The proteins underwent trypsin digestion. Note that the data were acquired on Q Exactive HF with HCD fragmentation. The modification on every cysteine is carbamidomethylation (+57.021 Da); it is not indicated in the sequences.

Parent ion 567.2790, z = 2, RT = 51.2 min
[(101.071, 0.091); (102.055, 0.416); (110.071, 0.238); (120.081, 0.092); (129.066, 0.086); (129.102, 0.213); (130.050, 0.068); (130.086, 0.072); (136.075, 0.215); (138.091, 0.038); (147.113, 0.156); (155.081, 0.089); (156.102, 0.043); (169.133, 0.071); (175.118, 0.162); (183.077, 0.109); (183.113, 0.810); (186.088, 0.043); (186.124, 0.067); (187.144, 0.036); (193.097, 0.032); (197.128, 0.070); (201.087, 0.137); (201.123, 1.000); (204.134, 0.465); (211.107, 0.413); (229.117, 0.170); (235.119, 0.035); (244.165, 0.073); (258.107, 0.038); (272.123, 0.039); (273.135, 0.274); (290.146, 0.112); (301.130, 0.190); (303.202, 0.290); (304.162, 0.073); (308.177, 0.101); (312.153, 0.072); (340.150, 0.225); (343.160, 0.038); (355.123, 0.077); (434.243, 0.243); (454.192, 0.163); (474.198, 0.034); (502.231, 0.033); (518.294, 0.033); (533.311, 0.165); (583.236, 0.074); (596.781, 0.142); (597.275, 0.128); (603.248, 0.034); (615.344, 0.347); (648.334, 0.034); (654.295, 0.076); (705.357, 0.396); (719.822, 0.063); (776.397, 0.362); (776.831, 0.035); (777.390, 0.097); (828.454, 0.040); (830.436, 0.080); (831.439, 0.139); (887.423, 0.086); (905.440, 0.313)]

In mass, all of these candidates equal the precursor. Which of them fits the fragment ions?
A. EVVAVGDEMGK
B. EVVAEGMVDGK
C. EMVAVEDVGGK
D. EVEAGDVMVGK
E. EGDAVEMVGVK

Pick D, EVEAGDVMVGK.

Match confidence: very strong
Assignments: 147.113 y(1) +K | 204.134 y(2) +G | 303.202 y(3) +V | 434.243 y(4) +M | 533.311 y(5) +V | 648.334 y(6) +D | 705.357 y(7) +G | 776.397 y(8) +A | 905.440 y(9) +E | 229.117 b(2) +EV | 129.102 y(1)-H2O | 130.086 y(1)-NH3 | 186.124 y(2)-H2O | 887.423 y(9)-H2O | 211.107 b(2)-H2O | 340.150 b(3)-H2O | 583.236 b(6)-H2O | 102.055 a(1) | 201.123 a(2) | 101.071 int(AG-CO) | 129.066 int(AG) | 183.077 int(EA-H2O) | 201.087 int(EA) | 258.107 int(EAG) | 272.123 int(GDV) | 343.160 int(AGDV)